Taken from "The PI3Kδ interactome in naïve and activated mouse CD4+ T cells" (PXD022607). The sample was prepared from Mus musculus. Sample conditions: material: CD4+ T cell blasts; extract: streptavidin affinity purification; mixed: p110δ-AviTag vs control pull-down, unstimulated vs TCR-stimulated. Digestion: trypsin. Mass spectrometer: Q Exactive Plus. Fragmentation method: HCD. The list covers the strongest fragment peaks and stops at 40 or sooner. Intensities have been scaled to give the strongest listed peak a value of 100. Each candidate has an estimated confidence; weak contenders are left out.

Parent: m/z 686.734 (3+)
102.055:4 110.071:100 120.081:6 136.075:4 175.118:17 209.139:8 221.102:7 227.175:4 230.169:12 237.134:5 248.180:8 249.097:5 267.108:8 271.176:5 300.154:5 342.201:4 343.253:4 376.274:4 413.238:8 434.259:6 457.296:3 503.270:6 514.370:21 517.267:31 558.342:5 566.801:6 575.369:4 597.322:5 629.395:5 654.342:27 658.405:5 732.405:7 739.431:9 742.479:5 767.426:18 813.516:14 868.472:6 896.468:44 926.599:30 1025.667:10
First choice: (tmt)-GFYGIEHVLALDILIR (near certain, 99%)
Molecular formula: C95[13C]4H157N22[15N]O24; Bonds covered: 12 of 15; Measured neutral mass: 2057.180 Da; Stretches of unproven order: G1-F2
Peaks accounted for: 102.055 is imm E, 110.071 is imm H, 120.081 is imm F, 136.075 is imm Y, 175.118 is y1+, 209.139 is int HV-CO, 227.175 is int IL, 230.169 is whole tag, 237.134 is int HV, 249.097 is int EH-H2O, 267.108 is int EH, 271.176 is y2-NH3+, 300.154 is int GIE, 342.201 is int LDI, 413.238 is int LALD, 434.259 is b2+, 514.370 is y4+, 517.267 is b7++, 566.801 is b8++, 597.322 is b3+, 629.395 is y5+, 654.342 is b4+, 739.431 is a5+, 742.479 is y6+, 767.426 is b5+, 813.516 is y7+, 868.472 is a6+, 896.468 is b6+, 926.599 is y8+, 1025.667 is y9+